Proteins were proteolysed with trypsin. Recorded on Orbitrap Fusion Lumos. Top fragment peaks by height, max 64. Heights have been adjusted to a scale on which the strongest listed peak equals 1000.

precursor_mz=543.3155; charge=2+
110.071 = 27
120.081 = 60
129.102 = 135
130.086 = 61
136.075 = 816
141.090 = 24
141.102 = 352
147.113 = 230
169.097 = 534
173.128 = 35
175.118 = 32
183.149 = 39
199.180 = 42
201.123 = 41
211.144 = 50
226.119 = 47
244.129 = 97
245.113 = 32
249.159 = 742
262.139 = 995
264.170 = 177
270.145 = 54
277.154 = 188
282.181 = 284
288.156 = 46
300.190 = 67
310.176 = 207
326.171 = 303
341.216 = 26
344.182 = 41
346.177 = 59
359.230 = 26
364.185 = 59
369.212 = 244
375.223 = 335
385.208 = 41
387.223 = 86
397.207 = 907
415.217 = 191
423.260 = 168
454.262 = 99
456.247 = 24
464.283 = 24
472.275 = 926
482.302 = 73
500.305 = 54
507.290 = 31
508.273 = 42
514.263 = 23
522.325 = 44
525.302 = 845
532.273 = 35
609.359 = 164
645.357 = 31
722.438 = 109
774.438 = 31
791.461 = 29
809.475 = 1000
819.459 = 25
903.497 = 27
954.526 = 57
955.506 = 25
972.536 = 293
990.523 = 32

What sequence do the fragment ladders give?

The precursor ion (m/z 543.3155, charge 2+) has a neutral mass of 1084.616 Da.

y ions: C-terminus first, starting mass water plus a proton (19.018):
y1 147.113: +128.095 = K
y2 310.176: +163.063 = Y
y3 423.260: +113.084 = L/I
y4 522.325: +99.065 = V
y5 609.359: +87.034 = S
y6 722.438: +113.079 = L/I
y7 809.475: +87.037 = S
y8 972.536: +163.061 = Y
The whole peptide (MH+) lies 113.09 above the last y ion, matching L/I

For the b series, read from the N-terminus and start from a proton (1.007):
b2 277.154: +276.147 = a gap (could be L/I + Y, in either order)
b3 364.185: +87.031 = S

The peptide in the match is LYSLSVLYK, at 1084.617 Da by calculation. The masses do not tell L from I, so that choice is not read from the ladders.

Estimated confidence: almost certain, 99%
Identified fragments: 147.113 y1; 310.176 y2; 423.260 y3; 522.325 y4; 609.359 y5; 722.438 y6; 809.475 y7; 972.536 y8; 277.154 b2; 364.185 b3; 129.102 y1-H2O; 130.086 y1-NH3; 791.461 y7-H2O; 954.526 y8-H2O; 955.506 y8-NH3; 346.177 b3-H2O; 645.357 b6-H2O; 249.159 a2; 270.145 internal SLS-H2O; 282.181 internal LSV-H2O; 288.156 internal SLS; 300.190 internal LSV; 387.223 internal SLSV; 136.075 immonium Y